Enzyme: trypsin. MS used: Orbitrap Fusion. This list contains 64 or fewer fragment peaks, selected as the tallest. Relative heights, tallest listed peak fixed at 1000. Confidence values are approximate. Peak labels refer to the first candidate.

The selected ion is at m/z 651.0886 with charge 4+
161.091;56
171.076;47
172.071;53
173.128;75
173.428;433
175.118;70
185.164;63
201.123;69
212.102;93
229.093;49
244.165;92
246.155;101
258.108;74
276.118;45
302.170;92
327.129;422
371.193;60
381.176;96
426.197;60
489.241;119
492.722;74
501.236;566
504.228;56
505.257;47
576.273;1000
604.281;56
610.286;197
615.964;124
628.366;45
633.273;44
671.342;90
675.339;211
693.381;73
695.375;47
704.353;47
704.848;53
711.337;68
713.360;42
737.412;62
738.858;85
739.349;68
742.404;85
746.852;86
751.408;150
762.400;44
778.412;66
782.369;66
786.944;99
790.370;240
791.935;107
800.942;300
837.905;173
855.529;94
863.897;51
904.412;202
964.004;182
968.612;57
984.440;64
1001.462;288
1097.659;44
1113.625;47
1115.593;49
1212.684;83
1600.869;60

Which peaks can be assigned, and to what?
* 175.12 = y1 +R
* 246.16 = y2 +A
* 489.24 = y4 +NE
* 576.27 = y5 +S
* 675.34 = y6 +V
* 790.37 = y7 +D
* 904.41 = y8 +N
* 1001.46 = y9 +P
* 501.24 = y9++
* 276.12 = b3 +TSS
* 504.23 = b5 +LD
* 633.27 = b6 +E
* 751.41 = b14++
* 1600.87 = b15 +V
* 800.94 = b15++
* 964.00 = b18++ +PND
* 984.44 = y9-NH3
* 492.72 = y9-NH3++
* 171.08 = b2-H2O
* 258.11 = b3-H2O
* 371.19 = b4-H2O
* 742.40 = b14-H2O++
* 791.94 = b15-H2O++
* 161.09 = a2
* 173.13 = SL-CO internal
* 201.12 = SL internal
* 212.10 = PN internal
* 327.13 = PND internal
* 426.20 = VPND internal

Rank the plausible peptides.
TSSLDELKDKATVLVPNDVSNEAR
Chance of being right: 0.99
Also possible: none close